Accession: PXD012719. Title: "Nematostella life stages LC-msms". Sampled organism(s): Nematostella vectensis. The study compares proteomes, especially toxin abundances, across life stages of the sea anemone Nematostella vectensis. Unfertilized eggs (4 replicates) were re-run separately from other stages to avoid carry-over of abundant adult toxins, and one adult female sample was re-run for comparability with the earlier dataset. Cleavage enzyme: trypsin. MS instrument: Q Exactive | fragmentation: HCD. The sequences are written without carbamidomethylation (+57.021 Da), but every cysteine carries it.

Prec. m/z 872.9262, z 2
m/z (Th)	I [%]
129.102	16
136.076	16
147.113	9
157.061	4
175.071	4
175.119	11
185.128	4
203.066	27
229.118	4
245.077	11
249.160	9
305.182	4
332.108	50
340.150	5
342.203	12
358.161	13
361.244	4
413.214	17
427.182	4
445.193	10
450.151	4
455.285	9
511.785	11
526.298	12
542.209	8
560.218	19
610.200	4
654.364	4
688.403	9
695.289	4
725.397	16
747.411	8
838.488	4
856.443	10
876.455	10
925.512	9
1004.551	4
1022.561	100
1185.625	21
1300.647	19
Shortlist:
* SDELDYPSIAQLHEK - 99%
Mods: none; Theoretical neutral mass: 1743.8315 Da; Matched intensity: 81%; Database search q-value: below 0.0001; Taxon: Nematostella vectensis
Matched peaks:
y1: 147.113
y3: 413.214
y4: 526.298
y5: 654.364
y6: 725.397
y7: 838.488
y8: 925.512
y9: 1022.561
y9(2+): 511.785
y10: 1185.625
y11: 1300.647
b2: 203.066
b3: 332.108
b4: 445.193
b5: 560.218
y1-H2O: 129.102
y9-H2O: 1004.551
b4-H2O: 427.182
b5-H2O: 542.209
a2: 175.071
IA internal: 185.128
LD internal: 229.118
DE internal: 245.077
DEL-H2O internal: 340.150
DEL internal: 358.161
imm Y: 136.076